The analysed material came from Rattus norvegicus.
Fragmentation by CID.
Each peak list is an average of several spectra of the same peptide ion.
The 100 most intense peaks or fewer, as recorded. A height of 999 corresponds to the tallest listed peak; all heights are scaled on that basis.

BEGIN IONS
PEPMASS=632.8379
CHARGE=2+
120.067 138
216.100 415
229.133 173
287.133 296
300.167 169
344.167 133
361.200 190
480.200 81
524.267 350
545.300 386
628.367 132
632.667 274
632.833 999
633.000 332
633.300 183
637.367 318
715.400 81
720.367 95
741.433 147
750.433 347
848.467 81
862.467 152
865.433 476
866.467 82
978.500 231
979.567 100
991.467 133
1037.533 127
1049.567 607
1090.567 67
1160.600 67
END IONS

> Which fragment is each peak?
y2 +WR: 361.200
y3 +Y: 524.267
y4 +L: 637.367
y5 +L: 750.433
y6 +D: 865.433
y8 +AI: 1049.567
b2 +SQ: 216.100
b3 +A: 287.133
b7: 741.433
b9 +YW: 1090.567
y2-NH3: 344.167
y6-NH3: 848.467
y9-NH3: 1160.600
parent(2+): 632.833

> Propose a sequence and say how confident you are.
SQAIDLLYWR
Confidence: secure, 99%
Also possible: none found

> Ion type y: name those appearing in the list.
y2, y3, y4, y5, y6 and y8.

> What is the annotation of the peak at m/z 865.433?
Ion: y6. m/z: 865.433. Corresponds to the last 6 residues (DLLYWR), charge 1+.

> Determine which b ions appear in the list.
b2, b3, b7 and b9.